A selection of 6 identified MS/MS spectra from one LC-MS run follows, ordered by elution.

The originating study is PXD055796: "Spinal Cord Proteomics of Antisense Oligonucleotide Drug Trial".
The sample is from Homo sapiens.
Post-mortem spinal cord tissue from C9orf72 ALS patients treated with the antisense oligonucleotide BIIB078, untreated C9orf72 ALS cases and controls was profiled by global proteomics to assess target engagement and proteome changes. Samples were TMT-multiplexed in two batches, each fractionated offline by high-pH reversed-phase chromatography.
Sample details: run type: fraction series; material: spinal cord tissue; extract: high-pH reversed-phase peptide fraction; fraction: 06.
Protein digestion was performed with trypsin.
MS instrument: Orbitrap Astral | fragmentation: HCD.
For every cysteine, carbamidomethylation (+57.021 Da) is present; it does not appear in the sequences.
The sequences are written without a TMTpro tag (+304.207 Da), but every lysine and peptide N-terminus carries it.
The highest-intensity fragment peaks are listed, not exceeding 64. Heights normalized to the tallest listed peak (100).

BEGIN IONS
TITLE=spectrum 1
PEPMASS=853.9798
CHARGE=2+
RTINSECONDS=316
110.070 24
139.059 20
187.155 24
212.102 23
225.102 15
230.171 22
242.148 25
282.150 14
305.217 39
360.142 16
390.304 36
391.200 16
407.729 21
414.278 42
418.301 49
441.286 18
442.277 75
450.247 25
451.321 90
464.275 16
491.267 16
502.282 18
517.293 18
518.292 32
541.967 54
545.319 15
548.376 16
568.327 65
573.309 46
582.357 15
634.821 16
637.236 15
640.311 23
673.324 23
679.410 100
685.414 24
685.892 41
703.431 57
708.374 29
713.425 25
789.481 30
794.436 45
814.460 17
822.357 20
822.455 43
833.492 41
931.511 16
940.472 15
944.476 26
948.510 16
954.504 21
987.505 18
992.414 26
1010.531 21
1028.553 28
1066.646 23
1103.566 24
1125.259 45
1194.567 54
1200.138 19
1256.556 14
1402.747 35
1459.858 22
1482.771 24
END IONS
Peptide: HMLQVDPMK
Estimated probability: 99%
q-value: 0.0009
Protein: 5'-AMP-activated protein kinase catalytic subunit alpha-1 (PRKAA1, Q13131)
Taxon: Homo sapiens
Order taken from the database: L3-Q4
Peaks accounted for: 110.070 = immonium H, 407.729 = b4++, 414.278 = a1, 442.277 = b1, 451.321 = y1, 502.282 = y6-H2O++, 545.319 = a2, 573.309 = b2, 582.357 = y2, 679.410 = y3, 794.436 = y4, 814.460 = b4, 1010.531 = b6-H2O, 1028.553 = b6

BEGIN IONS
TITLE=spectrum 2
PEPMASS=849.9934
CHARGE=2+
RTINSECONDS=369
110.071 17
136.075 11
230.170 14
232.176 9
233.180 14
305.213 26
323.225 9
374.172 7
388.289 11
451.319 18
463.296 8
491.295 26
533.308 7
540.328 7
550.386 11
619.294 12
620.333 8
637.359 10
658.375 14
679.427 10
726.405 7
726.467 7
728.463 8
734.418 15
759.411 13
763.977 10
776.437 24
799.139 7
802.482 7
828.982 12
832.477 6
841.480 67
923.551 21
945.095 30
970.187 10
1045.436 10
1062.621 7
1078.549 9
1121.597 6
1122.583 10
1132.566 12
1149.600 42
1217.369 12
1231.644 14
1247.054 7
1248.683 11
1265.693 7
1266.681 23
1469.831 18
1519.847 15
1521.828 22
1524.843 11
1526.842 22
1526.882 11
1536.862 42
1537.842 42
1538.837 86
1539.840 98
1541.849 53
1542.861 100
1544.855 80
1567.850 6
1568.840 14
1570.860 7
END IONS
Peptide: WERPFEVK
Estimated probability: 99%
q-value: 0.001
Protein: Alpha-1-antitrypsin (SERPINA1, P01009)
Taxon: Homo sapiens
Order taken from the database: P4-F5
Peaks accounted for: 305.213 = intact tag, 374.172 = internal PFE, 451.319 = y1, 463.296 = a1, 491.295 = b1, 540.328 = y6++, 550.386 = y2, 620.333 = b2, 679.427 = y3, 759.411 = b3-NH3, 776.437 = b3, 841.480 = precursor-NH3++, 923.551 = y5, 1062.621 = y6-NH3, 1121.597 = a6, 1132.566 = b6-NH3, 1149.600 = b6, 1231.644 = b7-NH3, 1248.683 = b7

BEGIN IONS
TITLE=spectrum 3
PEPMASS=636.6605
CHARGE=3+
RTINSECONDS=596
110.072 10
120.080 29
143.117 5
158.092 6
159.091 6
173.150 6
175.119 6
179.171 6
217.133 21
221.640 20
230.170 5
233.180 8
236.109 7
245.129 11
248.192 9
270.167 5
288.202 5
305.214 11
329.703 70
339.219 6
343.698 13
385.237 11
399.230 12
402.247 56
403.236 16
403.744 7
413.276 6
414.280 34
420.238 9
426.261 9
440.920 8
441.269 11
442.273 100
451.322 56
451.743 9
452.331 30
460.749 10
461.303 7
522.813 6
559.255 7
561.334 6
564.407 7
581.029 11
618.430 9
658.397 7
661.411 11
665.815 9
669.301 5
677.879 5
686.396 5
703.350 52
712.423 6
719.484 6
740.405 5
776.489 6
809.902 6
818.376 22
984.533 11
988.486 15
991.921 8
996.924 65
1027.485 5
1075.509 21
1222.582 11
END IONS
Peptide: HPFFSGIDWDNIR
Estimated probability: 99%
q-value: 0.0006
Protein: Serine/threonine-protein kinase MRCK alpha (CDC42BPA, Q5VT25)
Taxon: Homo sapiens
Order taken from the database: G6-I7, W9-D10
Peaks accounted for: 110.072 = immonium H, 120.080 = immonium F, 158.092 = y1-NH3, 159.091 = immonium W, 175.119 = y1, 217.133 = internal PF-CO, 221.640 = b1++, 245.129 = internal PF, 270.167 = b2++, 288.202 = y2, 305.214 = intact tag, 343.698 = b3++, 402.247 = y3, 414.280 = a1, 442.273 = b1, 451.743 = b5-H2O++, 460.749 = b5++, 658.397 = a3, 686.396 = b3, 703.350 = y5, 818.376 = y6, 988.486 = y8, 1075.509 = y9, 1222.582 = y10

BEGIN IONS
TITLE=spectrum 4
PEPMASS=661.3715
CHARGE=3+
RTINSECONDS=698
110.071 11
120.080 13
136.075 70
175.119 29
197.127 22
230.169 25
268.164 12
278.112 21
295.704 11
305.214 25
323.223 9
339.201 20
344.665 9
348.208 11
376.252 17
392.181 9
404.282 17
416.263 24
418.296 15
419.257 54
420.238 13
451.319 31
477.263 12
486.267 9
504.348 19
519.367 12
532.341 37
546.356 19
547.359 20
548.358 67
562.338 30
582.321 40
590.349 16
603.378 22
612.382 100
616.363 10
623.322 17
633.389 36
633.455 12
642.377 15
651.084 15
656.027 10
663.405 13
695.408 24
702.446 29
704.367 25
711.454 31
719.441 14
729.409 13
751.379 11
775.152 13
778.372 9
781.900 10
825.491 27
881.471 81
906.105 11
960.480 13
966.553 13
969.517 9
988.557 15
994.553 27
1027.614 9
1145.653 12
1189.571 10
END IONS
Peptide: NYLEGIYNVPVAAVR
Estimated probability: 99%
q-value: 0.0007
Protein: Large ribosomal subunit protein uL23m (MRPL23, Q16540)
Taxon: Homo sapiens
Order taken from the database: E4-G5, P10-V11, A12-V14
Peaks accounted for: 136.075 = immonium Y, 175.119 = y1, 268.164 = internal PVA, 305.214 = intact tag, 339.201 = internal PVAA, 416.263 = y4, 419.257 = b1, 486.267 = y9-NH3++, 582.321 = b2, 612.382 = y6, 695.408 = b3, 711.454 = y7, 825.491 = y8, 881.471 = b5, 966.553 = a6, 988.557 = y9, 994.553 = b6

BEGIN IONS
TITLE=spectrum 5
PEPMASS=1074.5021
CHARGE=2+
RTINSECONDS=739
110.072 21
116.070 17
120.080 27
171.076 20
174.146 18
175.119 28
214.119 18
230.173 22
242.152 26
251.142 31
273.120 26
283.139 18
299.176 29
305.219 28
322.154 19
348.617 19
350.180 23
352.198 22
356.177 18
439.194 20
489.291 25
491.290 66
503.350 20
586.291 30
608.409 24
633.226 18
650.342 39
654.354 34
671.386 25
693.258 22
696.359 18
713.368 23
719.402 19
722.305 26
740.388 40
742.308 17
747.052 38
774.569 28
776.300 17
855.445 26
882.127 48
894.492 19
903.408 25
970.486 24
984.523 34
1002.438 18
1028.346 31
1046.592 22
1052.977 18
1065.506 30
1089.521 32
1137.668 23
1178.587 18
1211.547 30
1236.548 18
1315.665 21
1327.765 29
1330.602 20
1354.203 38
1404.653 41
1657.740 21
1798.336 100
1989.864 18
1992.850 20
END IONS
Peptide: WYQMGIVSWGEGCDR
Estimated probability: 90%
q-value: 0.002
Order taken from the database: Q3-G5, I6-W9, G10-D14
Peaks accounted for: 175.119 = y1, 273.120 = y2-NH3, 491.290 = b1, 654.354 = b2, 693.258 = y6, 970.486 = b5, 1065.506 = precursor-H2O++

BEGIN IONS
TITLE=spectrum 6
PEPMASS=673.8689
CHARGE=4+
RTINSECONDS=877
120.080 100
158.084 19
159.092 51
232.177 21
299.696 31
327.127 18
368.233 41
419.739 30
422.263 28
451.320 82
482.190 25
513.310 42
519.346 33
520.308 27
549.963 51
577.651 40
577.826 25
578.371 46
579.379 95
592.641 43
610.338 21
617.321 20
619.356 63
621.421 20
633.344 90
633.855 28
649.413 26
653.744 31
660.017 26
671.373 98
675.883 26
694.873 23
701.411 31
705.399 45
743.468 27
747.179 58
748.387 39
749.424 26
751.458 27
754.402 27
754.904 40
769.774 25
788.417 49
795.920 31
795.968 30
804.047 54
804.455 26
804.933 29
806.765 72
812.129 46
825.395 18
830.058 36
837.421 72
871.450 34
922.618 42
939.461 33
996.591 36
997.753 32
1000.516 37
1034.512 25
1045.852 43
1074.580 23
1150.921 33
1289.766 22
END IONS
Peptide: APIDHGLEQLETWFTAGAK
Estimated probability: 90%
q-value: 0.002
Protein: Signal transducer and activator of transcription 2 (STAT2, P52630)
Taxon: Homo sapiens
Order taken from the database: A1-D4, G6-Q9, L10-E11, W13-F14, T15-A16, G17-A18
Peaks accounted for: 120.080 = immonium F, 159.092 = immonium W, 419.739 = b5++, 451.320 = y1, 579.379 = y3, 633.344 = b9++, 701.411 = b4, 705.399 = y10-H2O++, 751.458 = y5, 754.402 = b11++, 754.904 = b11++ isotope, 795.920 = b12-H2O++, 804.933 = b12++